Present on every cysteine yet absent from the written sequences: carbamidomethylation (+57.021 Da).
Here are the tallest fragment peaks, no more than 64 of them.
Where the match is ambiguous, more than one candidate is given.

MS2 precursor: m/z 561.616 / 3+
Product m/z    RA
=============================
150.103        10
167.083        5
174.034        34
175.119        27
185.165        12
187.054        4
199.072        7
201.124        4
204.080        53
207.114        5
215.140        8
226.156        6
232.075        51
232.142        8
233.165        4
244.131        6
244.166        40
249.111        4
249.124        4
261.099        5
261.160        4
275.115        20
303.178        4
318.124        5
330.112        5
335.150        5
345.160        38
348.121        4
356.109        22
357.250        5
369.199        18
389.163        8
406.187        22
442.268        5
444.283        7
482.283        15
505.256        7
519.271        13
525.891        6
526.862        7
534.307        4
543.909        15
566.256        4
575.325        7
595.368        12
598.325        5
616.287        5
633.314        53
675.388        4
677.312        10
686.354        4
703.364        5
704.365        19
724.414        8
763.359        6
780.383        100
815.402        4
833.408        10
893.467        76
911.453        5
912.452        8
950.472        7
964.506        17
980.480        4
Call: DKVVSSSFEEMSLPK, probability 0.90
Elemental formula: C73H119N17O26S; Calculated mass: 1681.8233 Da; Matched intensity: 14%; Species: Chlamydomonas reinhardtii; Precursor neutral mass: 1681.826 Da; Residues whose order the peaks leave open: D1-K2, P14-K15
Peak assignments: {"244.166": "y2+ +PK", "357.250": "y3+ +L", "444.283": "y4+ +S", "575.325": "y5+ +M", "704.365": "y6+ +E", "833.408": "y7+ +E", "980.480": "y8+ +F", "244.131": "b2+ +DK", "442.268": "b4+ +VV", "703.364": "b7+ +SSS", "226.156": "y2-H2O+", "686.354": "y6-H2O+", "815.402": "y7-H2O+", "598.325": "b6-H2O+"}

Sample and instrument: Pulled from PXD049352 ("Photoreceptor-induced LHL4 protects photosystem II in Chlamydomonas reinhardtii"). The sample was prepared from Chlamydomonas reinhardtii. Peptides were generated by digestion with trypsin. MS/MS acquired on Orbitrap Exploris 480.